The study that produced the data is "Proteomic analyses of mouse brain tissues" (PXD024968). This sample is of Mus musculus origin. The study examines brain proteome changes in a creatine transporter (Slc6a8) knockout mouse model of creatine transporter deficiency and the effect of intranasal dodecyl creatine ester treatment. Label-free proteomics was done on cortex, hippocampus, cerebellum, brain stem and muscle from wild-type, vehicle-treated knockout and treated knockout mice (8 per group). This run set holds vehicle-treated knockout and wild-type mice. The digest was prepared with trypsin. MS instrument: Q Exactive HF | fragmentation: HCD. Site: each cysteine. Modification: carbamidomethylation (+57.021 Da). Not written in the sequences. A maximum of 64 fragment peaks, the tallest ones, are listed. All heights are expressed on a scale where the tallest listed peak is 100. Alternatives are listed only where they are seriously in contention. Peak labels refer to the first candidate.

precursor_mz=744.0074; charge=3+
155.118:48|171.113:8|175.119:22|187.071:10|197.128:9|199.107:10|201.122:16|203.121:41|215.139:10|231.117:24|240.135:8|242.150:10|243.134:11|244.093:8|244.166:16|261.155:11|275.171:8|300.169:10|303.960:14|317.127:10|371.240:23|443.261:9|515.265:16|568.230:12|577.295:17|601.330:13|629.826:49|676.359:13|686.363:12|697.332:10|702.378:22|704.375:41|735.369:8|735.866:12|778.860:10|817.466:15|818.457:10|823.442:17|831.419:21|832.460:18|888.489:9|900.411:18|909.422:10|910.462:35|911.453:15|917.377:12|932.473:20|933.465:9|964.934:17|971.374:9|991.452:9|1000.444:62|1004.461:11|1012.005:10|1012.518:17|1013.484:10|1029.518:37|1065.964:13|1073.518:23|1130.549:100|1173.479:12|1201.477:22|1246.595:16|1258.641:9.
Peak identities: y1 +R = 175.119, y3 +PV = 371.240, y5 +TE = 601.330, y6 +T = 702.378, y7 +E = 831.419, y8 +T = 932.473, y9 +P = 1029.518, y9++ = 515.265, y13++ = 697.332, y14++ +Y = 778.860, y16++ +NE = 900.411, y17++ +E = 964.934, y18++ +A = 1000.444, y19++ +M = 1065.964, b2 +VM = 231.117, b11 = 1201.477, a2 = 203.121, a11 = 1173.479
Ranking: {"VMAENEYGVGEPTETTEPVR with a sodium ion in place of a proton (+21.982 Da); the site is not settled": 0.90}
Protein match: Titin (Ttn, A2ASS6)
Location: 22730-22749
Species: Mus musculus